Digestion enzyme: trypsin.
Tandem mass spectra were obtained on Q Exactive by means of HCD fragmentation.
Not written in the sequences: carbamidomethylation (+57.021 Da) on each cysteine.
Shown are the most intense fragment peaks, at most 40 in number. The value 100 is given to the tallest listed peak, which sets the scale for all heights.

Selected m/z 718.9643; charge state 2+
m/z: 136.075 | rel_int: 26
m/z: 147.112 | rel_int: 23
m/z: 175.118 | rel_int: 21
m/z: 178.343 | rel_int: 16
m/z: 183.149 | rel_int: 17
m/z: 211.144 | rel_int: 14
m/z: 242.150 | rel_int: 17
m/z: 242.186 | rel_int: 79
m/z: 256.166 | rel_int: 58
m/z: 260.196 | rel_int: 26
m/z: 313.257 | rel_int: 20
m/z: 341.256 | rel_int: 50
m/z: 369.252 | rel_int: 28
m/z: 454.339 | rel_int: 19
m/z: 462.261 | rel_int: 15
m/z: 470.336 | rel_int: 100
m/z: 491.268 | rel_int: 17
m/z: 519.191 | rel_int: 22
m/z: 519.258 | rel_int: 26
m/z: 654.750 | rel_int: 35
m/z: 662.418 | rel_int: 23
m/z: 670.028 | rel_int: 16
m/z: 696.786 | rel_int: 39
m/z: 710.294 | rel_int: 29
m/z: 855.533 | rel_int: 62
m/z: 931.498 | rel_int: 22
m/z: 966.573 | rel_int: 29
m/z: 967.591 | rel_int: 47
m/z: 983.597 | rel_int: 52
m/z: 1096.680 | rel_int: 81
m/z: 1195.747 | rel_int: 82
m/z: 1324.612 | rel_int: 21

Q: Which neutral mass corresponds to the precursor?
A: Evaluating 2 × (m/z − 1.00728) gives 1435.914 Da.

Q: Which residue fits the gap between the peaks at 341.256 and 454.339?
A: For a gap of 113.083, the match is leucine or isoleucine (L/I), with residue mass 113.084.

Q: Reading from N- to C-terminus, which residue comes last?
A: Lysine [K].

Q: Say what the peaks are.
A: 147.112 y1, 260.196 y2, 470.336 y4, 855.533 y8, 983.597 y9, 1096.680 y10, 1195.747 y11, 662.418 y12++, 242.186 b2, 341.256 b3, 454.339 b4, 967.591 b9, 966.573 y9-NH3, 313.257 a3, 183.149 int. PI-CO, 211.144 int. PI, 242.150 int. IQ

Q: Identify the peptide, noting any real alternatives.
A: IKVIQGSLQPIIK
ID confidence: 0.99

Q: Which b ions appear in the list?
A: b2, b3, b4 and b9.